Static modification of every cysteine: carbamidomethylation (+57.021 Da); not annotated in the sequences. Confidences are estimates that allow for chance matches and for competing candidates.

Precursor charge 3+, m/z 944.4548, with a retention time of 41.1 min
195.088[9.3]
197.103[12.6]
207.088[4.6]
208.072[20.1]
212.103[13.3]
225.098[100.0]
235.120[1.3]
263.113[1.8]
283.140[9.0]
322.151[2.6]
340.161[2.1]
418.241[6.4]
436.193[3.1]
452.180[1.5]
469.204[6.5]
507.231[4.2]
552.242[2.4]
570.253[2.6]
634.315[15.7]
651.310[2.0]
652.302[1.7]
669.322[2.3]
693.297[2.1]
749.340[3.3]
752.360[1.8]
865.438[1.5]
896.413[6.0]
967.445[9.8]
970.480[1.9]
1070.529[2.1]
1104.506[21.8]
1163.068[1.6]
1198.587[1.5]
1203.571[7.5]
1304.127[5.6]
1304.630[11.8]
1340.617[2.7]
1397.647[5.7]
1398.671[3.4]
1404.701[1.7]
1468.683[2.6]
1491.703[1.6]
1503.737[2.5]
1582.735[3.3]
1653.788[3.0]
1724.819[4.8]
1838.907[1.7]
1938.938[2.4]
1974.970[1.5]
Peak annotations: internal-GH (195.09), a2 (197.10), b2-H2O (207.09), internal-PN (212.10), b2 (225.10), internal-HP (235.12), internal-PNA (283.14), b3 (322.15), internal-PNAG (340.16), y4 (418.24), b4 (436.19), internal-PNAGE (469.20), b5 (507.23), internal-PNAGET (570.25), y6 (634.32), b7 (693.30), y7 (749.34), y8 (896.41), y9 (967.45), y10 (1104.51), y23²⁺ (1163.07), y24²⁺ (1198.59), y11 (1203.57), y26²⁺ (1304.13), y26²⁺ iso1 (1304.63), y12 (1340.62), y13 (1397.65), y14 (1468.68), b16 (1491.70), y15 (1582.74), y16 (1653.79), y17 (1724.82), y19 (1938.94)
Peptide matches:
1. SHPNAGETVTLAANAGHVHAFDSESGVR, probability 99%
Modifications: none; Monoisotopic mass: 2830.3383 Da; Precursor error: +1.5 ppm; Bond coverage: 19 of 27; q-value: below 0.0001

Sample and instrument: Taxonomy: Microbacterium sp. Sample conditions: strain: HG3. Proteolysis: trypsin. Spectrometer: Q Exactive HF.